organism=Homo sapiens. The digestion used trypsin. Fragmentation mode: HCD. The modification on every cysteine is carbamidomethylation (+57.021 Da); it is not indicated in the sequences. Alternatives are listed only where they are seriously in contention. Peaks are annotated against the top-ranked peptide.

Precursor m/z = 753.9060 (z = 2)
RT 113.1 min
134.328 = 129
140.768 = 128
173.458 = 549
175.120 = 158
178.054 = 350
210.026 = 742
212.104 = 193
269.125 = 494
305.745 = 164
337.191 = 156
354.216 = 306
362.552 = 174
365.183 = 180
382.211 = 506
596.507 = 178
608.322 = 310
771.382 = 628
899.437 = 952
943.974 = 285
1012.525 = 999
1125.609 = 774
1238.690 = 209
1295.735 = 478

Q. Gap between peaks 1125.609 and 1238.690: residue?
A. Taking the difference yields 113.081, in agreement with leucine or isoleucine (L/I), residue mass 113.084.

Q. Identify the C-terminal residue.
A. R, that is, arginine.

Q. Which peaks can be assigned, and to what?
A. y1 = 175.120; y6 = 608.322; y7 = 771.382; y8 = 899.437; y9 = 1012.525; y10 = 1125.609; y11 = 1238.690; b2 = 212.104; b3 = 269.125; b4 = 382.211; b4-NH3 = 365.183; a4 = 354.216

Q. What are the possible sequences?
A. PNGLILQYGTAGFR [0.99]

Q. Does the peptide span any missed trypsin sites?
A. No, none.

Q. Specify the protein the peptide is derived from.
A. Phosphoacetylglucosamine mutase (PGM3, O95394), residues 16 to 29.

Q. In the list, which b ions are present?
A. b2, b3 and b4.